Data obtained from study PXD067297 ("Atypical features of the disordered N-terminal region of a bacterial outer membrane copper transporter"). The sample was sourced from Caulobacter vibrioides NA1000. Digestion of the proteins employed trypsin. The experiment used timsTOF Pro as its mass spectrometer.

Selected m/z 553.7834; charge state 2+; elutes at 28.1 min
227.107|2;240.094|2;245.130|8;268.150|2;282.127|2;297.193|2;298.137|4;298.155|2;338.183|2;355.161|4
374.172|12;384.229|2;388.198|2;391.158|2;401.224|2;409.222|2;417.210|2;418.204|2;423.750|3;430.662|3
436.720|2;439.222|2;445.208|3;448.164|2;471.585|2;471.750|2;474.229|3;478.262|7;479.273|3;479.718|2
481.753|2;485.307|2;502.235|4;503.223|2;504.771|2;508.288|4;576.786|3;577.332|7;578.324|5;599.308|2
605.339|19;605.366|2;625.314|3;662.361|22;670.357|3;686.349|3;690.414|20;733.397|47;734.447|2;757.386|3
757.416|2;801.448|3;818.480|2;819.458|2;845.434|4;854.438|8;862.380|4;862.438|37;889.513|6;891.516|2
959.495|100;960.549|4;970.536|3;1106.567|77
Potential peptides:
  FPEAGPVAYR (prob. 0.99)
Chemical formula: C52H75N13O14 | Error: -3.1 ppm | Matched intensity: 68% | Protein: Isoleucine--tRNA ligase (ileS, Q9AAA5) | Location: 819-828 | Species: Caulobacter vibrioides
Matched peaks: y2 (338.183), y3 (409.222), y4 (508.288), y5 (605.339), y6 (662.361), y7 (733.397), y8 (862.438), y9 (959.495), b2 (245.130), b3 (374.172), b4 (445.208), b5 (502.235), precursor (1106.567), internal PEAG (355.161)